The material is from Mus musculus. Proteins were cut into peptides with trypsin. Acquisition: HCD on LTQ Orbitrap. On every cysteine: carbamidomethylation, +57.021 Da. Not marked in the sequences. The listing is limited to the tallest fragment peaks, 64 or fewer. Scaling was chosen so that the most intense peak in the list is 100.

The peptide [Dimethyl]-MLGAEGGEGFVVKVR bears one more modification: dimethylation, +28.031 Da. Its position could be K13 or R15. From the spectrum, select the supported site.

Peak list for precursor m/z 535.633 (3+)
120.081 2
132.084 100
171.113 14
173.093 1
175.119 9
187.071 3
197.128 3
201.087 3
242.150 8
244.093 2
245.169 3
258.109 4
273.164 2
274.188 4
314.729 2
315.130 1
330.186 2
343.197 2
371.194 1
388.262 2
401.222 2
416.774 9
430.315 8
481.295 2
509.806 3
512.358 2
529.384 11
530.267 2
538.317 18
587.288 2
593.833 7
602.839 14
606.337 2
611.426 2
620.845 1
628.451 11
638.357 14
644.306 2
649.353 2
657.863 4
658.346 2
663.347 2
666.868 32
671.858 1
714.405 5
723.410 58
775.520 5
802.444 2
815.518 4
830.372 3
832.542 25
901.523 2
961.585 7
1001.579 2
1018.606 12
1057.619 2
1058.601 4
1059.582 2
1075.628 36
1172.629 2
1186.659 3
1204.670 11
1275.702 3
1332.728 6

A modification at K13 accounts for y1 at 175.119 and y2 at 274.188, whereas one at R15 does not. Site: K13. Peptide: [Dimethyl]-MLGAEGGEGFVVK[Dimethyl]VR.

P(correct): 90%
Interpreted peaks:
132.084 → a1
723.410 → y14 2+
1075.628 → y10
666.868 → y13 2+
832.542 → y7
538.317 → y10 2+
602.839 → y11 2+
638.357 → y12 2+
171.113 → int LG
1018.606 → y9
1204.670 → y11
628.451 → y5
529.384 → y4
416.774 → y7 2+
175.119 → y1
242.150 → int LGA
430.315 → y3
961.585 → y8
593.833 → y11-H2O 2+
1332.728 → y13
775.520 → y6
714.405 → y14-H2O 2+
274.188 → y2
657.863 → y13-H2O 2+
1058.601 → y10-NH3
258.109 → int GAE
815.518 → y7-NH3
509.806 → y9 2+
187.071 → int EG
245.169 → a2
1275.702 → y12
830.372 → b9
201.087 → int AE
1186.659 → y11-H2O
244.093 → int EGG
314.729 → y5 2+
530.267 → b5
120.081 → imm F
512.358 → y4-NH3
481.295 → y8 2+
587.288 → b6
401.222 → b4
644.306 → b7
611.426 → y5-NH3
388.262 → y6 2+
1001.579 → y9-NH3
330.186 → b3
1057.619 → y10-H2O
273.164 → b2
173.093 → int AE-CO
315.130 → int GAEG
371.194 → int LGAE